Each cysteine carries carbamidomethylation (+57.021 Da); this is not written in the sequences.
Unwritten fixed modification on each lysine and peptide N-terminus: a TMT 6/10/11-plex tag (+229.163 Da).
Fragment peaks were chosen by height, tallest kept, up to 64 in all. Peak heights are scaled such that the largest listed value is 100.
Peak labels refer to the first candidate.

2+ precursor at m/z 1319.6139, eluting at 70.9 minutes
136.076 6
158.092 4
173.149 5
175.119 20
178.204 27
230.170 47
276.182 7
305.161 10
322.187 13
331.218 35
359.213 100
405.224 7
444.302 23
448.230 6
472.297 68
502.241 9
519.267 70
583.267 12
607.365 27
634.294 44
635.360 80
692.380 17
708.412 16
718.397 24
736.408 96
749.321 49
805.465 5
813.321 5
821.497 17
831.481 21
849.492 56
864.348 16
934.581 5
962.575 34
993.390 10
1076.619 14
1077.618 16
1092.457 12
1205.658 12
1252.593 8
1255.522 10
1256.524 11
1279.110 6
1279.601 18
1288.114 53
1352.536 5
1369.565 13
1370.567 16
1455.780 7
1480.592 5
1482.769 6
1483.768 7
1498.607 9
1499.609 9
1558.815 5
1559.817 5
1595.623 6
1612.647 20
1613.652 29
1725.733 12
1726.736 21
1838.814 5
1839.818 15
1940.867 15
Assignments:
  359.213 b_1
  736.408 b_4
  635.360 b_3
  519.267 y_4-CH4SO
  472.297 b_2
  849.492 b_5
  749.321 y_6-CH4SO
  230.170 tag ion
  634.294 y_5-CH4SO
  331.218 a_1
  962.575 b_6
  1613.652 y_13-CH4SO isotope
  607.365 a_3
  718.397 b_4-H2O
  444.302 a_2
  1726.736 y_14-CH4SO isotope
  831.481 b_5-H2O
  175.119 y_1
  1612.647 y_13-CH4SO
  821.497 a_5
  1370.567 y_11-CH4SO isotope
  708.412 a_4
  864.348 y_7-CH4SO
  1077.618 b_7 isotope
  1076.619 b_7
  322.187 y_2
  1369.565 y_11-CH4SO
  1725.733 y_14-CH4SO
  1205.658 b_8
  1092.457 y_9-CH4SO
  583.267 y_4
  1256.524 y_10-CH4SO isotope
  993.390 y_8-CH4SO
  1255.522 y_10-CH4SO
  305.161 y_2-NH3
  1499.609 y_12-CH4SO isotope
  1498.607 y_12-CH4SO
  405.224 y_3-CH4SO
  1483.768 b_10 isotope
  1482.769 b_10
  136.076 immonium Y
  1838.814 y_15-CH4SO
  934.581 a_6
  813.321 y_6
  158.092 y_1-NH3
Top candidate: ELYTLLNENYVEDDDNM[Oxidation]FR (very high)
Mods: oxidation on M17
Chemical formula: C112[13C]4H173N26[15N]O41S
Calculated monoisotopic mass: 2637.2108 Da
Cleavages seen: 13 of 18
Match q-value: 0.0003
Measured neutral mass: 2637.213 Da
Residues whose order the peaks leave open: N9-Y10, V11-D13, N16-M17

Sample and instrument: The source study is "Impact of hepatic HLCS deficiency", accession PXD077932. Origin (species): Mus musculus. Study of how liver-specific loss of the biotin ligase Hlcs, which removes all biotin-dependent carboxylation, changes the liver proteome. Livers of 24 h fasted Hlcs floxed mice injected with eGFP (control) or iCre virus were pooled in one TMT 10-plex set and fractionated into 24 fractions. Recorded for this sample: run type: fraction series; material: liver; genotype: Hlcs floxed; time: 24 h fasted; tmt mix: eGFP-injected control and iCre-injected Hlcs liver knockout; fraction: 15. Proteins were proteolysed with trypsin. Acquisition details: instrument Orbitrap Fusion Lumos, fragmentation HCD.